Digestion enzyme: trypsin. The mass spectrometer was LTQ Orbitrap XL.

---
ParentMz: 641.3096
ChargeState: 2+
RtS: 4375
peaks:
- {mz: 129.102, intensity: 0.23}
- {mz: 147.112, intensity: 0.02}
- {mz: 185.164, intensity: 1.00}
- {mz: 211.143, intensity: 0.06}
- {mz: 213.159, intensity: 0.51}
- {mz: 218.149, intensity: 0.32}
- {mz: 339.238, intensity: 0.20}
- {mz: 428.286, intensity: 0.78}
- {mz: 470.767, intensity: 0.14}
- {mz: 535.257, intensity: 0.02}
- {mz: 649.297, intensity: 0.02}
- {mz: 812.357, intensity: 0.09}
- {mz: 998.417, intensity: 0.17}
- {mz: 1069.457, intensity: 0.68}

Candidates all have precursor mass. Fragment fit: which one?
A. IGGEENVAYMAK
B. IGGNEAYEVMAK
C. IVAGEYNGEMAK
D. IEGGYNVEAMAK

The answer is C.

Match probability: 0.99
Annotation:
129.10: y(1)-H2O
147.11: y(1)
185.16: a(2)
213.16: b(2)
218.15: y(2)
535.26: y(5)
649.30: y(6)
812.36: y(7)
998.42: y(9)
1069.46: y(10)